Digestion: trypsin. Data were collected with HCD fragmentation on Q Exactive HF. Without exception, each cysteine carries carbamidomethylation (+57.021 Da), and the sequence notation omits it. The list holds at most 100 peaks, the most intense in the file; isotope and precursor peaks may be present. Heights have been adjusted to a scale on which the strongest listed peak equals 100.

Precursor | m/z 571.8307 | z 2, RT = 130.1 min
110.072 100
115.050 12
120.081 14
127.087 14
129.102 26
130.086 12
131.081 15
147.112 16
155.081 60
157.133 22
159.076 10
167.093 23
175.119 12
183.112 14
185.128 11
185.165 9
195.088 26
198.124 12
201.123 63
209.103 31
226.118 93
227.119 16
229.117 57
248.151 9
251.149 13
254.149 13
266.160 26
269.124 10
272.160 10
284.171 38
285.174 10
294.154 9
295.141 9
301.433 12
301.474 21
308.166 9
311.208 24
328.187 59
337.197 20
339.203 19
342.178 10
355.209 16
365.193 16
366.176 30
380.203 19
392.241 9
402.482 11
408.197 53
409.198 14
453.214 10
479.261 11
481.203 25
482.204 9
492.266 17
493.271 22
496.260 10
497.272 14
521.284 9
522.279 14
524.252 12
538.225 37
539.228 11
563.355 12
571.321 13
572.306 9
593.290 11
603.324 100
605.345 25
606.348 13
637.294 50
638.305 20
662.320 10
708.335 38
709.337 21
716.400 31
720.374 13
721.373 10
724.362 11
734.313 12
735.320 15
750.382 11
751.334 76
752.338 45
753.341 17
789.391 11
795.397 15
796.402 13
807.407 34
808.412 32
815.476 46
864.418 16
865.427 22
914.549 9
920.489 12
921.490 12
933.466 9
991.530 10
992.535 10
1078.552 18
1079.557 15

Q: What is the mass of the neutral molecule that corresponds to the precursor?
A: Take the m/z, subtract 1.00728, multiply what remains by 2, and you get 1141.647 Da.

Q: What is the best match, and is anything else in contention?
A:
- DLVVLPFPSR	confident

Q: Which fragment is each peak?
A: 603.324 -> y5 | 201.123 -> a2 | 328.187 -> b3 | 229.117 -> b2 | 815.476 -> y7 | 716.400 -> y6 | 120.081 -> immonium F | 175.119 -> y1 | 342.178 -> y3-NH3 | 914.549 -> y8

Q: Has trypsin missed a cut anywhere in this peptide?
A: It has none.

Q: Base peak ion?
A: m/z 603.324 = y5; the last 5 residues (PFPSR), charge 1+.

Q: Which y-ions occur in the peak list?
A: y1, y5, y6, y7 and y8.

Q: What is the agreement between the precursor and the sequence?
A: Since the calculated m/z is 571.8320, the error works out to -2.4 ppm.